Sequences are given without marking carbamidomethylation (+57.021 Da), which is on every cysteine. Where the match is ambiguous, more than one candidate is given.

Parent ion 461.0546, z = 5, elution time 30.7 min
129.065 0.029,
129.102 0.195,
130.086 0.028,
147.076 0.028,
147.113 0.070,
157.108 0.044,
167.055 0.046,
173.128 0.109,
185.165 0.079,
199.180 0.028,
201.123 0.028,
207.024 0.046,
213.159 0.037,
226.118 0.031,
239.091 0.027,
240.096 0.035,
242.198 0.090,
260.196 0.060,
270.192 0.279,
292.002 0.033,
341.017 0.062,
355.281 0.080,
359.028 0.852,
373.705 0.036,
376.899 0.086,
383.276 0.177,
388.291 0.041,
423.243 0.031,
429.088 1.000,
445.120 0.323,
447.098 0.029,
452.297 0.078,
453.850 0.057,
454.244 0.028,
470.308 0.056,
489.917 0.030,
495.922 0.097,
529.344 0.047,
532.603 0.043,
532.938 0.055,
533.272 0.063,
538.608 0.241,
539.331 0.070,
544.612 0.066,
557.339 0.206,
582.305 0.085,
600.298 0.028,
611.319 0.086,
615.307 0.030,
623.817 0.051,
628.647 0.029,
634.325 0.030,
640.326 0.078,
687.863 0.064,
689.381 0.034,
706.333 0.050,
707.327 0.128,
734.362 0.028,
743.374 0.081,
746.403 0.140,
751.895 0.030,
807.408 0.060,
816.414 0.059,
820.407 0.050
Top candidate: RIISSIEQKEENKGGEDKLK
Assignment confidence: 99%
Calculated mass: 2300.2336 Da; Mass error: +1.3 ppm; Protein: 14-3-3 protein epsilon (YWHAE, P62258); Species: Homo sapiens; Neutral mass: 2300.237 Da; Stretches of unproven order: R1-I2, E10-K13, G15-D17
Peak identities:
- b(2), 270.192
- b(5), 557.339
- y(1)-H2O, 129.102
- b(3), 383.276
- y(7), 746.403
- a(2), 242.198
- y(16)^3+, 611.319
- y(15)^3+, 582.305
- y(13)-NH3^2+, 743.374
- a(3), 355.281
- y(17)^3+, 640.326
- b(4)-H2O, 452.297
- b(5)-H2O, 539.331
- y(1), 147.113
- y(14)^3+, 544.612
- y(12)^2+, 687.863
- y(14)-H2O^2+, 807.408
- y(2), 260.196
- y(14)^2+, 816.414
- b(4), 470.308
- y(11)^2+, 623.817
- a(5), 529.344
- y(3), 388.291
- y(7)^2+, 373.705
- y(6), 689.381
- y(13)^2+, 751.895
- y(11)-NH3^2+, 615.307
- y(1)-NH3, 130.086

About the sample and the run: Organism: Homo sapiens. Which fragmentation method? HCD.